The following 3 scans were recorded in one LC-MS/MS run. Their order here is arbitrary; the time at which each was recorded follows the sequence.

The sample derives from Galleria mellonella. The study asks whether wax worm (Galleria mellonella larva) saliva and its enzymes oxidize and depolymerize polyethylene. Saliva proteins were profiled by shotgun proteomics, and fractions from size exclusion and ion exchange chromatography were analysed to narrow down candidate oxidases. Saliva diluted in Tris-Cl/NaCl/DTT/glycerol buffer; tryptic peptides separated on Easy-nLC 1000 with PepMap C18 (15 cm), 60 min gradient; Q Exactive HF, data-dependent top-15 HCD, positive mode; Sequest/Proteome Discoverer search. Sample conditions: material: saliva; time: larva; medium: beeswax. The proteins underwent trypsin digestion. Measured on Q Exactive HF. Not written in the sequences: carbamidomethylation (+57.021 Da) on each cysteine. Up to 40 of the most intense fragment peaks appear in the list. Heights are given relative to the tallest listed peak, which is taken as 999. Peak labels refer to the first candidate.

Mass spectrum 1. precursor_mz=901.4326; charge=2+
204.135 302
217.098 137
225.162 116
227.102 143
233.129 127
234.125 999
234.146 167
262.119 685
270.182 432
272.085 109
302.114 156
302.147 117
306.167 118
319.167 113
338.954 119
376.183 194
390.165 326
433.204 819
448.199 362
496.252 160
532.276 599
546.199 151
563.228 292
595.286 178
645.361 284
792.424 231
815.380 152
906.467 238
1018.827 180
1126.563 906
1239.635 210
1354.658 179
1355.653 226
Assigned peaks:
ion	m/z
y2 +GK	204.14
y3 +N[+0.9840]	319.17
y4 +G	376.18
y5 +G	433.20
y6 +V	532.28
y7 +I	645.36
y8 +F	792.42
y9 +N	906.47
y11 +GY	1126.56
y12 +I	1239.64
y13 +D	1354.66
b2 +NF	262.12
b3 +W	448.20
b4 +D	563.23
b4-17	546.20
a2	234.13
internal IVG	270.18
internal WD	302.11
y13 13C	1355.65
Suggested sequence: NFWDIGYNFIVGGN[+0.9840]GK
Probability: 98%
RT (min): 75.9

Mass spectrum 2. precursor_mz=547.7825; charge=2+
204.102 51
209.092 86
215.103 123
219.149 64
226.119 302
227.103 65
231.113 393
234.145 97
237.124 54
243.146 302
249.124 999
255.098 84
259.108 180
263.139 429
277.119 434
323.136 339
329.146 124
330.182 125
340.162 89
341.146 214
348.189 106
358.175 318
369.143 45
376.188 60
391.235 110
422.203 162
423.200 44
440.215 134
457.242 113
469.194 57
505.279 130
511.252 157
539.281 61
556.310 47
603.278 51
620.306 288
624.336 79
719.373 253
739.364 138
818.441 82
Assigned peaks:
ion	m/z
y2 +PF	263.14
y3 +K	391.24
y4 +N	505.28
y5 +D	620.31
y6 +V	719.37
y7 +V	818.44
b2 +EF	277.12
b3 +V	376.19
y5-17	603.28
b2-18	259.11
b3-18	358.18
b4-18	457.24
a2	249.12
a3	348.19
internal VD	215.10
internal NK	243.15
internal VDN	329.15
Suggested sequence: EFVVDNKPF
Probability: 99%
RT (min): 35.2

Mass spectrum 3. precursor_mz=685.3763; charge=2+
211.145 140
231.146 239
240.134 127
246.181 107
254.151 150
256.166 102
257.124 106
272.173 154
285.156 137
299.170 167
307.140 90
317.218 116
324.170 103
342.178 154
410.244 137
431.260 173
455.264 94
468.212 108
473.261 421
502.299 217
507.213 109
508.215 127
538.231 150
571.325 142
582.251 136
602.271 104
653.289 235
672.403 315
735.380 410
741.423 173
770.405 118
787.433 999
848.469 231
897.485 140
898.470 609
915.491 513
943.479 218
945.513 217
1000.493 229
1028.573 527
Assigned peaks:
ion	m/z
y2 +VK	246.18
y3 +A	317.22
y4 +N	431.26
y5 +A	502.30
y7 +GL	672.40
y8 +N[+0.9840]	787.43
y9 +Q	915.49
y10 +I	1028.57
b4	342.18
b5 +I	455.26
y8-17	770.41
y9-17	898.47
b4-18	324.17
internal ANA	257.12
internal VGQ	285.16
internal GQI	299.17
Suggested sequence: GVGQIQN[+0.9840]GLANAVK
Probability: 99%
RT (min): 28.1